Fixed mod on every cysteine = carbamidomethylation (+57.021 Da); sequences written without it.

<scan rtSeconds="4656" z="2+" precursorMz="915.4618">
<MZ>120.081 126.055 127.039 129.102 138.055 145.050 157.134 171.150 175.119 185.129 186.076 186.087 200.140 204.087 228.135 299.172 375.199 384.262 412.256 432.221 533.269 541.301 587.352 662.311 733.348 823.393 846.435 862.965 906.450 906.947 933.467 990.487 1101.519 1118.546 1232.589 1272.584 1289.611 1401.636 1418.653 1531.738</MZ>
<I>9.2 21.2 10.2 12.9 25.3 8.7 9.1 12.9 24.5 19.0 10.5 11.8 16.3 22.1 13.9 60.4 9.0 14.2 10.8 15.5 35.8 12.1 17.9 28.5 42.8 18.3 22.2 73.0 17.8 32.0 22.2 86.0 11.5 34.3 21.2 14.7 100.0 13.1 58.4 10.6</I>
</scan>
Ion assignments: 175.119 y1 +R, 432.221 y3 +QE, 533.269 y4 +T, 662.311 y5 +E, 733.348 y6 +A, 846.435 y7 +L, 933.467 y8 +S, 990.487 y9 +G, 1118.546 y10 +Q, 1232.589 y11 +N, 1289.611 y12 +G, 1418.653 y13 +E, 1531.738 y14 +L, 823.393 y15 2+ +N, 185.129 b2 +LA, 299.172 b3 +N, 412.256 b4 +L, 541.301 b5 +E, 1101.519 y10-NH3, 1272.584 y12-NH3, 1401.636 y13-NH3, 157.134 a2, 384.262 a4, 906.450 precursor-H2O 2+, 906.947 precursor-NH3 2+, 186.087 internal AN, 200.140 internal NL-CO, 228.135 internal NL
Candidate sequences:
- LANLEGNQGSLAETQER | very high
Molecular formula: C74H124N24O30; Backbone bonds with an ion: 14 of 16; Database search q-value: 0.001; Precursor neutral mass: 1828.909 Da; Cleavage: one end was not made by the enzyme

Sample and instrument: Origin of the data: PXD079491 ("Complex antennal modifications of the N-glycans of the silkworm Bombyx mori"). The sample was obtained from Bombyx mori. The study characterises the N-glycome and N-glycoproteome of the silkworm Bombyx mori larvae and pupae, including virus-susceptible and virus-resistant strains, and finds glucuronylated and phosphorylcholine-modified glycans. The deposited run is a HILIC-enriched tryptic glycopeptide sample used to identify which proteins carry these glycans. Enzymatic digestion was performed using trypsin. Spectra were acquired by HCD fragmentation; the instrument was Q Exactive HF.